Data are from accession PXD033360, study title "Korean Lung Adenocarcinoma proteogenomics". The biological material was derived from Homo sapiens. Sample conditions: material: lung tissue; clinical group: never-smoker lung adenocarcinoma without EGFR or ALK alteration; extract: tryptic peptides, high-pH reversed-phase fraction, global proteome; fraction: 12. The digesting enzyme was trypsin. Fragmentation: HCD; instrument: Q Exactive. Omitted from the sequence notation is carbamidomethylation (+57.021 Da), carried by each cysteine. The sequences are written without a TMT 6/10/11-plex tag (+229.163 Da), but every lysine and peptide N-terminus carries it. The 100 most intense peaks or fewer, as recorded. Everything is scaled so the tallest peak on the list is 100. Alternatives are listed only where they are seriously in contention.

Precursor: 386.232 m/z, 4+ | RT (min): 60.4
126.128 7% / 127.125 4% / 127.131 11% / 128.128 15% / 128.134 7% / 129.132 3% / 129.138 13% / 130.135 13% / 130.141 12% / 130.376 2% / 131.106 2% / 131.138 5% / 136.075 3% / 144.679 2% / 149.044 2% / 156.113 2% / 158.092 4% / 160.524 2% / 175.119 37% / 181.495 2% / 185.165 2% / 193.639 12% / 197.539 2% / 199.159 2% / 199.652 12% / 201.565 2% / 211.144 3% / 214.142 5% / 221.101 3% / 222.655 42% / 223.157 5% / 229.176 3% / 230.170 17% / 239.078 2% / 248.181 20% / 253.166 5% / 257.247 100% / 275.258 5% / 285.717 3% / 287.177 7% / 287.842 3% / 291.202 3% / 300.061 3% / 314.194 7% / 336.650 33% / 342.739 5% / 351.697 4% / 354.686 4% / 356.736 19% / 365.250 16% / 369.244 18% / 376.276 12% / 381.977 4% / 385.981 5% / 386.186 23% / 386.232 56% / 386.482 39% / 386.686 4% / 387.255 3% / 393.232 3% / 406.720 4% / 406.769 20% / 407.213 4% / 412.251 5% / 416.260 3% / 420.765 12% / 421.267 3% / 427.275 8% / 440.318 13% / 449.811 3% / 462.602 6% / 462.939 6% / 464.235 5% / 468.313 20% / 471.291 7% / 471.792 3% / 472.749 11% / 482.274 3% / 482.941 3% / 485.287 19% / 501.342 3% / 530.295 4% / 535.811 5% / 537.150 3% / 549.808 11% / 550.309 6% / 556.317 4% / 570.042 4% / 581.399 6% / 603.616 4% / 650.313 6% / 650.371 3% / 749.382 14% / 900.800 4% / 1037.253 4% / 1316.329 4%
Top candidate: RVINQEELRR (confidence 0.99)
Mods: only the fixed ones; Formula: C62[13C]4H117N22[15N]O19; Matched intensity: 52%; Bonds covered: 7 of 9; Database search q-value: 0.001; Protein: Zinc finger protein 830 (ZNF830, Q96NB3); Location: 14-23; Taxon: Homo sapiens; Observed mass: 1540.899 Da; Order not fixed by the main ion series: V2-I3, L8-R9
Peaks accounted for: 175.119 (y1); 222.655 (y3++); 287.177 (y4++); 351.697 (y5++); 472.749 (y7++); 193.639 (b1++); 356.736 (b4++); 420.765 (b5++); 485.287 (b6++); 549.808 (b7++); 158.092 (y1-NH3); 314.194 (y2-NH3); 427.275 (y3-NH3); 214.142 (y3-NH3++); 556.317 (y4-NH3); 406.720 (y6-H2O++); 407.213 (y6-NH3++); 464.235 (y7-NH3++); 468.313 (b2-NH3); 581.399 (b3-NH3); 291.202 (b3-NH3++); 412.251 (b5-NH3++); 381.977 (p-NH3++++); 386.232 (p++++); 230.170 (intact tag); 126.128 (reporter); 127.125 (reporter); 127.131 (reporter); 128.128 (reporter); 128.134 (reporter); 129.132 (reporter); 129.138 (reporter); 130.135 (reporter); 130.141 (reporter); 131.138 (reporter); 223.157 (y3++ 13C); 386.482 (p++++ 13C); 421.267 (b5++ 13C); 550.309 (b7++ 13C)